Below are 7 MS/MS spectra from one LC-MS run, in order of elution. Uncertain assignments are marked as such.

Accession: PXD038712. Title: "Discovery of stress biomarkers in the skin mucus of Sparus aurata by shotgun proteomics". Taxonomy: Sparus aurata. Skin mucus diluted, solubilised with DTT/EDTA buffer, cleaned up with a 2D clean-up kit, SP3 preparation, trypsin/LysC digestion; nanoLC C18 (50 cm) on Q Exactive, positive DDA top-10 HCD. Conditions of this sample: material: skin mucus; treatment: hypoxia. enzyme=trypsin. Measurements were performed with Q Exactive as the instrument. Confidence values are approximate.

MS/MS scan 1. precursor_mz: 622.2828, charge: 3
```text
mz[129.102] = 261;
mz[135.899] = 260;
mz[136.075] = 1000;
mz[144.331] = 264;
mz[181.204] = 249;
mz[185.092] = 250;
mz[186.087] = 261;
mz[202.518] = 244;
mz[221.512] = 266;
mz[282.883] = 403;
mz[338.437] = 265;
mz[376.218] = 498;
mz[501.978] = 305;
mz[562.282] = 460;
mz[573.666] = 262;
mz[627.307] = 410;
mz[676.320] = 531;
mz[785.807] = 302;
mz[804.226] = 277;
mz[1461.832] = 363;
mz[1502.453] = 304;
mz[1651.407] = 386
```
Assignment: SPELHEEFGYNADTQK (prob. 90%)
Bonds covered: 4 of 15
Matched peaks: 136.075 -> imm Y | 676.320 -> y6+ | 376.218 -> y3+ | 562.282 -> y5+ | 129.102 -> y1-H2O+ | 185.092 -> b2+

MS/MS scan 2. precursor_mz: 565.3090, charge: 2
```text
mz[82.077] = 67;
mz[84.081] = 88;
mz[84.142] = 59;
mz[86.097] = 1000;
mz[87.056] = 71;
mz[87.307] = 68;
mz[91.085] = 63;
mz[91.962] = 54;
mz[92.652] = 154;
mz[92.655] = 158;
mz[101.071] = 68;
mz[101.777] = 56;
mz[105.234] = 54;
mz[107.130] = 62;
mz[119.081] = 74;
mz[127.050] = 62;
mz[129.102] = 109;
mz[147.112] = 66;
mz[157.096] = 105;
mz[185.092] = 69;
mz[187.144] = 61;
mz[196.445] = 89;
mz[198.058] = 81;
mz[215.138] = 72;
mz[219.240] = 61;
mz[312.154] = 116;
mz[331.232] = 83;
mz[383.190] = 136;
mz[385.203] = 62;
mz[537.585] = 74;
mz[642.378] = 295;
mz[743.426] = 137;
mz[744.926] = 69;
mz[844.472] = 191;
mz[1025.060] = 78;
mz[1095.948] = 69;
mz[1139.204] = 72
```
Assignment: GDITTPDVAIK (prob. 99%)
Bonds covered: 5 of 10
Matched peaks: 86.097 -> imm L/I | 642.378 -> y6+ | 844.472 -> y8+ | 743.426 -> y7+ | 383.190 -> int PDVA | 312.154 -> int PDV | 129.102 -> y1-H2O+ | 84.081 -> imm K-NH3 | 331.232 -> y3+ | 215.138 -> int IT | 147.112 -> y1+ | 187.144 -> int IT-CO

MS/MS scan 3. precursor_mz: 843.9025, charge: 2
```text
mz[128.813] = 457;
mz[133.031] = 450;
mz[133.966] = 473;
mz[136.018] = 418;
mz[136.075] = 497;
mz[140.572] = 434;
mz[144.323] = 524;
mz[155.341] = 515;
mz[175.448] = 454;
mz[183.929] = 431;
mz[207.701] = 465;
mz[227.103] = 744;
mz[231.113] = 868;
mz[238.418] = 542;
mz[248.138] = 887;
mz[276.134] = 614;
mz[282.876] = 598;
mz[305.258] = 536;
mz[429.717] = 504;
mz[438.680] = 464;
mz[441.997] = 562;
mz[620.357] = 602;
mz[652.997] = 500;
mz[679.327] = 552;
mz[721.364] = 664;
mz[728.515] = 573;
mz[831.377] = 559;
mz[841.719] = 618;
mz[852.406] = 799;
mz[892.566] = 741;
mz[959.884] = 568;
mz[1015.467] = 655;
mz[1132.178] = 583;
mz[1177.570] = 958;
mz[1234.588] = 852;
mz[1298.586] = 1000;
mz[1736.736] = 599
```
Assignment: QFLGPEYMGAM[Oxidation]ASLR (prob. 90%)
Bonds covered: 5 of 14
Matched peaks: 1298.586 -> y12+ | 1177.570 -> y11-CH4SO+ | 248.138 -> a2+ | 1234.588 -> y12-CH4SO+ | 852.406 -> y8+ | 721.364 -> y7+ | 1015.467 -> y9+ | 276.134 -> b2+ | 136.075 -> imm Y

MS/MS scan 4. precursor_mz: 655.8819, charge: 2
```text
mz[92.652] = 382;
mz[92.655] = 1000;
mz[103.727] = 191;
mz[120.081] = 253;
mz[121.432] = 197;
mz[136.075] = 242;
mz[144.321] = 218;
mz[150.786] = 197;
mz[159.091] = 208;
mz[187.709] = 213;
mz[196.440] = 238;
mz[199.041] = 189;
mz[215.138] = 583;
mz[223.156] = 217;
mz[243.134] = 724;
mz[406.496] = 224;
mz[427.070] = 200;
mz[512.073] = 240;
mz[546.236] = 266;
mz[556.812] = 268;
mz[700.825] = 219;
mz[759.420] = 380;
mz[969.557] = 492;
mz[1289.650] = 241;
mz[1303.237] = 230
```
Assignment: ELVPLQELIEK (prob. 90%)
Bonds covered: 3 of 10
Matched peaks: 243.134 -> b2+ | 215.138 -> a2+ | 969.557 -> y8+ | 759.420 -> y6+

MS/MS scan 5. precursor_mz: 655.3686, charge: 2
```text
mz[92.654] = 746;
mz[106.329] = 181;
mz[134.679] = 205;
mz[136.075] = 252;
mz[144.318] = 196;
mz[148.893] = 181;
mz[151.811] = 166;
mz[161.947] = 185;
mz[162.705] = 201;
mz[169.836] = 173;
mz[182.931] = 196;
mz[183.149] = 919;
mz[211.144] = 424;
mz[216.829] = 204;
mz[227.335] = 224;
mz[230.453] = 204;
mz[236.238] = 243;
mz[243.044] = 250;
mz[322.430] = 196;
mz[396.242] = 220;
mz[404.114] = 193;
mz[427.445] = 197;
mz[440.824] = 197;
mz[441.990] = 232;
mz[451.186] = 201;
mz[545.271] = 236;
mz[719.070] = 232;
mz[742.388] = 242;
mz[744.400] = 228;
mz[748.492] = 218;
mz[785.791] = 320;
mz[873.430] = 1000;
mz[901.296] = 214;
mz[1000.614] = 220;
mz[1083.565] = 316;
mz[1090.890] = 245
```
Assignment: ILPIMFGSLYR (prob. 90%)
Bonds covered: 3 of 10
Matched peaks: 873.430 -> y7+ | 1083.565 -> y9+ | 136.075 -> imm Y | 742.388 -> y6+

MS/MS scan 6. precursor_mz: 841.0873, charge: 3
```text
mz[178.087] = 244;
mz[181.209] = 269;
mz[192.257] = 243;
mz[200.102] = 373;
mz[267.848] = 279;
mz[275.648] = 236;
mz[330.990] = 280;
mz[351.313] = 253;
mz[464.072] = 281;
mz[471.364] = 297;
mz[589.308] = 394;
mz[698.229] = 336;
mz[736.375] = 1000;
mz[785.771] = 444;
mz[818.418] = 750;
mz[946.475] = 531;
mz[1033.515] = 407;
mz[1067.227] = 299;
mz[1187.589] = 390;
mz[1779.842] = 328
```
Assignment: [Gln->pyro-Glu]-QLLHNFPPEQLTSSGAPFWSGPK (prob. 90%)
Bonds covered: 6 of 22
Matched peaks: 736.375 -> b6+ | 818.418 -> y7+ | 946.475 -> y9+ | 1033.515 -> y10+ | 589.308 -> b5+ | 1187.589 -> b10+

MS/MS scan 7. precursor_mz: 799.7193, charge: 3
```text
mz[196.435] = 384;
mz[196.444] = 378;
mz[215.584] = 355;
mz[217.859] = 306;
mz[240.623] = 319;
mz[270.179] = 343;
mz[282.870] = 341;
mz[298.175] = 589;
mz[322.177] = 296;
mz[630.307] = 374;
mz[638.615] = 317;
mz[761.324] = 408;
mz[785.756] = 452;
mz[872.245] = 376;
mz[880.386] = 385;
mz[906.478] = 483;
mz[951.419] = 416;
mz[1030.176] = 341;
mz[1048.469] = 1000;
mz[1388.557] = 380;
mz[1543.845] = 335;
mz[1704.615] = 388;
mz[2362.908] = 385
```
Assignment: [Acetyl]-AALMTLSQLSSGFPAYESYYR (prob. 60%)
Matched peaks: 1048.469 -> y8+ | 298.175 -> b3+ | 951.419 -> y7+ | 880.386 -> y6+ | 270.179 -> a3+